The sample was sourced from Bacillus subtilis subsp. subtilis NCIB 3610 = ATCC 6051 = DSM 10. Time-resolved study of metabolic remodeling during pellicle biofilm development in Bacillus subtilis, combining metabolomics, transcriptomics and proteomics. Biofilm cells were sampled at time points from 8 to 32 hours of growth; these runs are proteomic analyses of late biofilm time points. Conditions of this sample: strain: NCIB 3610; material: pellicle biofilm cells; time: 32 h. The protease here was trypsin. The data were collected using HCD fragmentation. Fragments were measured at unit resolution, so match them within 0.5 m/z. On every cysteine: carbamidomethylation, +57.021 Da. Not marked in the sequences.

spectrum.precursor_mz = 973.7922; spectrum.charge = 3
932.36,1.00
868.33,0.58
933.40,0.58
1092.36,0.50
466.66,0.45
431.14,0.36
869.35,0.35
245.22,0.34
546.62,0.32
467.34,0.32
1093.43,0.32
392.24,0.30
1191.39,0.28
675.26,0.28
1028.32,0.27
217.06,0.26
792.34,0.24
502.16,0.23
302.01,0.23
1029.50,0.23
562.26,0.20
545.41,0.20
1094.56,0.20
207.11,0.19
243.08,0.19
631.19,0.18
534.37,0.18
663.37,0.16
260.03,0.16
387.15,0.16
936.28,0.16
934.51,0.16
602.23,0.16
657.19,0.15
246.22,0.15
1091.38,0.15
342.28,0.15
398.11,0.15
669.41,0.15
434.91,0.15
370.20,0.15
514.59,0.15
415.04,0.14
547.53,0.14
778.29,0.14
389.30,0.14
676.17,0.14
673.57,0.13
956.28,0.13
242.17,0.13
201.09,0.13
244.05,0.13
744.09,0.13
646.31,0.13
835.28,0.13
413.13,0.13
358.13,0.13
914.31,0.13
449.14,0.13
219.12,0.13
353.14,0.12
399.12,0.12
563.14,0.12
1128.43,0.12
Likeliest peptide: LMGLFIFQEEEPFFVCPGM[+15.9949]EAGQAR
Confidence: 0.99
Formula: C132H195N31O38S3 | Calculated mass: 2918.3441 Da | Precursor mass error: +3.6 ppm | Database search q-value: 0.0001 | Source protein: Putative dipeptidase YkvY (ykvY, O31689) | Organism: Bacillus subtilis
Peak labels:
| m/z | ion |
|---|---|
| 431.14 | y4 |
| 502.16 | y5 +A |
| 631.19 | y6 +E |
| 778.29 | y7 +M[+15.9949] |
| 835.28 | y8 +G |
| 932.36 | y9 +P |
| 466.66 | y9²⁺ |
| 1092.36 | y10 +C |
| 546.62 | y10²⁺ |
| 1191.39 | y11 +V |
| 245.22 | b2 +LM |
| 302.01 | b3 +G |
| 562.26 | b5 +LF |
| 675.26 | b6 +I |
| 413.13 | y4-H2O |
| 217.06 | a2 |
| 387.15 | a4 |
| 914.31 | y9-H2O or b15²⁺ |
| 676.17 | b6 13C |
| 933.40 | y9 13C |
| 1093.43 | y10 13C |